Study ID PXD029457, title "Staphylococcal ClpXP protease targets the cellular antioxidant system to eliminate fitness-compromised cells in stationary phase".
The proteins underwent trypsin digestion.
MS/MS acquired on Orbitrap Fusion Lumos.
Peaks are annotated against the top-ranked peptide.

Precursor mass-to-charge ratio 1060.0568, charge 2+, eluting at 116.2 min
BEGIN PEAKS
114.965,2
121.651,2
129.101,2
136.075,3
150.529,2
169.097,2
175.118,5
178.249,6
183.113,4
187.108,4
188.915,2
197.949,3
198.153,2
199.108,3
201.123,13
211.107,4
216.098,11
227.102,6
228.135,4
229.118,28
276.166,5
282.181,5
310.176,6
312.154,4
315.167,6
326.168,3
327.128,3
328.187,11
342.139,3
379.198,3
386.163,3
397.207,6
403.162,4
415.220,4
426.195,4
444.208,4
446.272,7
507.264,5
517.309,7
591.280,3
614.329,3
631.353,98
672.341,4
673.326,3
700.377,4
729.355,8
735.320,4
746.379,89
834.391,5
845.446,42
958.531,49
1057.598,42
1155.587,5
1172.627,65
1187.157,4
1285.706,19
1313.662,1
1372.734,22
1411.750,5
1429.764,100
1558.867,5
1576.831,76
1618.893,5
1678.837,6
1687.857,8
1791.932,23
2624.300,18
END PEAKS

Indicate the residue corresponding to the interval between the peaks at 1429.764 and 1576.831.
The gap comes to 147.067. The residue that fits is phenylalanine (F), residue mass 147.068.

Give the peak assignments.
175.12	y1+
276.17	y2+
446.27	y4+
517.31	y5+
631.35	y6+
746.38	y7+
845.45	y8+
958.53	y9+
1057.60	y10+
1172.63	y11+
1285.71	y12+
1372.73	y13+
1429.76	y14+
1576.83	y15+
1791.93	y17+
229.12	b2+
328.19	b3+
415.22	b4+
834.39	b8+
614.33	y6-NH3+
1411.75	y14-H2O+
1687.86	y16-NH3+
211.11	b2-H2O+
310.18	b3-H2O+
397.21	b4-H2O+
672.34	b6-H2O+
729.36	b7-H2O+
201.12	a2+
169.10	internal VS-H2O
187.11	internal VS
216.10	internal SQ
315.17	internal VSQ

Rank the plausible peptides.
EVVSQFGSLDVLVN[Deamidated]NAGITR
Est. probability: 0.99

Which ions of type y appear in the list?
y1, y2, y4, y5, y6, y7, y8, y9, y10, y11, y12, y13, y14, y15 and y17.